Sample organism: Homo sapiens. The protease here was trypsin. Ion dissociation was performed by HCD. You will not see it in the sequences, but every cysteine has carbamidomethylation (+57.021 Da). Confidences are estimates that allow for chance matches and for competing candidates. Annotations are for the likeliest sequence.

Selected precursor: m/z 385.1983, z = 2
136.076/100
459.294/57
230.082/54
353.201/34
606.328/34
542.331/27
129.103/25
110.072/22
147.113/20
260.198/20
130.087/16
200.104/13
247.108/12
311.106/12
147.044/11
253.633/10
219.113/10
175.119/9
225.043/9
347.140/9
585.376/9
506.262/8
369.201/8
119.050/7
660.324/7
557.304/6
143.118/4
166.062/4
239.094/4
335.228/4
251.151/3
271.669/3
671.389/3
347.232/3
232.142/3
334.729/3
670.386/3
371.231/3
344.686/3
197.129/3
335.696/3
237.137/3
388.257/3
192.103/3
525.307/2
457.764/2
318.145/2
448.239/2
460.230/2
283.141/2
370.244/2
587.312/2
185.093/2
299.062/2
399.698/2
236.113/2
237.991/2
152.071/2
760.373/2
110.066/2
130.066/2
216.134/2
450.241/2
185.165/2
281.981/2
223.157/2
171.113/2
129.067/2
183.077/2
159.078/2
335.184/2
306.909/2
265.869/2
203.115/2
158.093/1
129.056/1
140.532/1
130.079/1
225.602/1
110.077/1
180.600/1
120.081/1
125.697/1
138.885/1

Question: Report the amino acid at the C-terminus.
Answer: Lysine, K.

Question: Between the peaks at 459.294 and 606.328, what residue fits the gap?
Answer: The gap equals 147.034 and corresponds to methionine (M) with oxidation, which has a residue mass of 147.035.

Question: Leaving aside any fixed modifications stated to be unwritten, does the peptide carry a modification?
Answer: Yes, list oxidation on M2.

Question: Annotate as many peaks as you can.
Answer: 129.103 y1-18 | 130.087 y1-17 | 136.076 imm Y | 147.113 y1 | 247.108 b2-64 | 260.198 y2 | 311.106 b2 | 318.145 b3-64 | 347.140 M[+15.9949]AQ internal | 353.201 parent-64^2 | 370.244 y3-18 | 371.231 y3-17 | 388.257 y3 | 459.294 y4 | 542.331 y5-64 | 606.328 y5

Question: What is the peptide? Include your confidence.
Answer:
1) YM[+15.9949]AQLK | probable

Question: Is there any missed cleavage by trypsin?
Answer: Zero.